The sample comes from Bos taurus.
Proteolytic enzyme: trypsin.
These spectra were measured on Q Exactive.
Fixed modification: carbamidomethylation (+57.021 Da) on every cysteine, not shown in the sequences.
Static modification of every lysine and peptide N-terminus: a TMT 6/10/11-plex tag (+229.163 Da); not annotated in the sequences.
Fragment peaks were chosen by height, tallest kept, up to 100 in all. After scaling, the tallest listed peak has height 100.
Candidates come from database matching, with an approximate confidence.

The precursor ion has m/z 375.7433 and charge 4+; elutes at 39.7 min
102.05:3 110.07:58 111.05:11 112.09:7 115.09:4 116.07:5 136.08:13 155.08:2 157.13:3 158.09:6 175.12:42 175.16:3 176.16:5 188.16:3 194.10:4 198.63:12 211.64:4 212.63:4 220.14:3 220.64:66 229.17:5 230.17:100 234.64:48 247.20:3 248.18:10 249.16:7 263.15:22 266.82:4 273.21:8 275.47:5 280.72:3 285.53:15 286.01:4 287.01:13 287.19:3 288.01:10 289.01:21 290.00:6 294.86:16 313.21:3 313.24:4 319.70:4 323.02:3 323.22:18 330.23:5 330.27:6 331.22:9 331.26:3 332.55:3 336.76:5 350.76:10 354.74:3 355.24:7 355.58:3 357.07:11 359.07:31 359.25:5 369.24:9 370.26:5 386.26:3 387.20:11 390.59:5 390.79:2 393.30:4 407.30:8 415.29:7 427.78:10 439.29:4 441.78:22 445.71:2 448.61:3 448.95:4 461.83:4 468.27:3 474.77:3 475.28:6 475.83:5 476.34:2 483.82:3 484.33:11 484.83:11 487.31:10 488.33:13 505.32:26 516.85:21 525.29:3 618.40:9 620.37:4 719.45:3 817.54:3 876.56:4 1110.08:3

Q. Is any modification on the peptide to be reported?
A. No, nothing to report.

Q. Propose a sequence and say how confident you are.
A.
1. THGKIEK - 98%

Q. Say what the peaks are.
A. 230.17 tag ion, 110.07 imm. H, 234.64 b2 2+, 505.32 y2, 263.15 b3 2+, 441.78 b4 2+, 516.85 y5 2+, 294.86 b4 3+, 488.33 y4 2+, 487.31 y2-H2O, 618.40 y3, 331.22 b1, 390.59 y6 3+, 359.25 y1-NH3, 332.55 b5 3+, 525.29 b3, 468.27 b2, 102.05 imm. E